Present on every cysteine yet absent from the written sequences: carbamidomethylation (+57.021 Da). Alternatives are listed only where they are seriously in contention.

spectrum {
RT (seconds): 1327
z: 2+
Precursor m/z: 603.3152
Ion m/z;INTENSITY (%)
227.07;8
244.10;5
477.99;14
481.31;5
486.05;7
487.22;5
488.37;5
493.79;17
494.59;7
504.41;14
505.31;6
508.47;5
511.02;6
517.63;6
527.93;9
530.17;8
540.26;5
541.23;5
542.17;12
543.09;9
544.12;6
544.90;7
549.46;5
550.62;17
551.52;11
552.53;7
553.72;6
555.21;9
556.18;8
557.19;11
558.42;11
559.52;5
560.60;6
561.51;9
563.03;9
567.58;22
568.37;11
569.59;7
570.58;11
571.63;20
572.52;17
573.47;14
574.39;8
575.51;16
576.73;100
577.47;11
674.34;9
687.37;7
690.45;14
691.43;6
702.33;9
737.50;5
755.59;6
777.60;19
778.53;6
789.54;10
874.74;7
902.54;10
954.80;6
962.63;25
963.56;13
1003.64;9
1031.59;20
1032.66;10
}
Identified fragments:
962.63  y9+
1031.59  b10+
777.60  y7+
504.41  y4+
690.45  y6+
963.56  y9+ isotope
902.54  b9+
1032.66  b10+ isotope
789.54  b8+
702.33  b7+
1003.64  a10+
691.43  y6+ isotope
778.53  y7+ isotope
488.37  a5+
Candidates:
1. SRGQSSVSLER (99%)
Modifications: none
From protein: Protein ECM30 (ECM30, Q06673)
Protein's organism: Saccharomyces cerevisiae
Residues whose order the peaks leave open: S1-R2, G3-Q4, S6-V7

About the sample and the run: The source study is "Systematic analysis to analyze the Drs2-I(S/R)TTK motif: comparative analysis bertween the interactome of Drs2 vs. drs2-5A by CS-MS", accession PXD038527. The sample material stems from Saccharomyces cerevisiae. The study examines which proteins bind the ISTTK motif in the N-terminal tail of the yeast flippase Drs2. GFP pull-downs after in vivo DSSO crosslinking compare the interactome of Drs2-GFP with that of the drs2-5A-GFP mutant (ISTTK replaced by AAAAA). Sample conditions: material: cells; treatment: DSSO crosslinking 2.5 mM; extract: GFP-Trap pull-down. For digestion, trypsin was used. Note that the data were acquired on LTQ Orbitrap Velos with CID fragmentation. Fragments were measured at unit resolution, so match them within 0.5 m/z.